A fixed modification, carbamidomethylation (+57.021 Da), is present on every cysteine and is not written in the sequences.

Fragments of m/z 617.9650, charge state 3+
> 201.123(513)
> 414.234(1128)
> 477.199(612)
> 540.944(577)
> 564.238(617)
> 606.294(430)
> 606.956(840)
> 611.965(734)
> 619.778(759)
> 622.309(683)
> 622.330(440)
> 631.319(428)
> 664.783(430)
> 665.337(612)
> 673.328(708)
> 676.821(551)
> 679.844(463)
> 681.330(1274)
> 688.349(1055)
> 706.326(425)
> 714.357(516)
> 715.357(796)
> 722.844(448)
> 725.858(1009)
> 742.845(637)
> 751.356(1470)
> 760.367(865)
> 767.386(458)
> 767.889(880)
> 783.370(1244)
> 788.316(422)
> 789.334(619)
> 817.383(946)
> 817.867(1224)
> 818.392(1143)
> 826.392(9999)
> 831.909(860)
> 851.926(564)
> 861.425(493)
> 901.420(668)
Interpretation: SLSNVIAHEISHSWTGN
Estimated confidence: 85%
Other contenders: nothing close
Calculated mass: 1850.8911 Da | Error: -9.7 ppm | Intensity explained: 47% | Bonds covered: 7 of 16 | From protein: Leukotriene A-4 hydrolase (LTA4H, P09960) | Location: 289-305 | Species: Homo sapiens | Termini: one end was not made by the enzyme | Order taken from the database: S1-L2, S3-N4, V5-I6, A7-E9, I10-H12, W14-T15, G16-N17
Fragment ions: 201.123 = b2+; 414.234 = internal LSNV; 564.238 = y5+; 611.965 = precursor-H2O+++; 619.778 = y11++; 688.349 = b13++; 725.858 = y13++; 817.383 = y15-H2O++; 826.392 = y15++; 831.909 = b15++; 901.420 = y8+

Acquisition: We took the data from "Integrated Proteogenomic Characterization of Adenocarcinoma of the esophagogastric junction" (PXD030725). Material from Homo sapiens was analysed. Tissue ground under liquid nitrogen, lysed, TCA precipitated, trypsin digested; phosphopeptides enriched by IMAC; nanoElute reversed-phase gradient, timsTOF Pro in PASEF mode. Conditions of this sample: material: esophagogastric junction tissue. The proteins had been digested by trypsin.